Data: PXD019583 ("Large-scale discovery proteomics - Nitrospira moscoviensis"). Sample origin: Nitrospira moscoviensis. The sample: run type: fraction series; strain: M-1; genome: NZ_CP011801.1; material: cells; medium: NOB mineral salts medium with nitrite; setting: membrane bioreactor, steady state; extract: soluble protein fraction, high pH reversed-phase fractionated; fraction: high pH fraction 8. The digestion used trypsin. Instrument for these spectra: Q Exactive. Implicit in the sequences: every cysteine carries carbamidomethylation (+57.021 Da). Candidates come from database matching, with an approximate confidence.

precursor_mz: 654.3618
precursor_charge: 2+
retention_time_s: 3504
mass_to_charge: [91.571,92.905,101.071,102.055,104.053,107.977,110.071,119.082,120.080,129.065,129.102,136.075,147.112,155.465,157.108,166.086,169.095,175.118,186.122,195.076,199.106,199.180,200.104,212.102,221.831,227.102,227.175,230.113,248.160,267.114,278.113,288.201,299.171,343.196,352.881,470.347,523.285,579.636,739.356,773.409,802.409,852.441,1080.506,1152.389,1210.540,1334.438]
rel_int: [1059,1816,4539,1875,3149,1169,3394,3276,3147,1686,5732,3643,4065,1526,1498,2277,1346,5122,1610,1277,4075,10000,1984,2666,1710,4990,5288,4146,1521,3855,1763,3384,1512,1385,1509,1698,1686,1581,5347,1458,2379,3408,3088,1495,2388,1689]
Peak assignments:
- 147.112: y1
- 248.160: y2
- 523.285: y4
- 739.356: y6
- 852.441: y7
- 227.175: b2
- 129.102: y1-H2O
- 199.180: a2
- 343.196: LTQ internal
- 101.071: Imm-Q
- 102.055: Imm-E
- 120.080: Imm-F
Best hit: LLTQLSEFQTK, probability 99%
Modified residues: none
Molecular formula: C59H98N14O19
Calculated mass: 1306.7133 Da
Share of listed intensity explained: 37%
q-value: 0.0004
From protein: DNA2/NAM7 helicase helicase domain-containing protein (NITMOv2_0128, A0A0K2G6J9)
Location: 292-302
Residues whose order the peaks leave open: T3-Q4, S6-E7, F8-Q9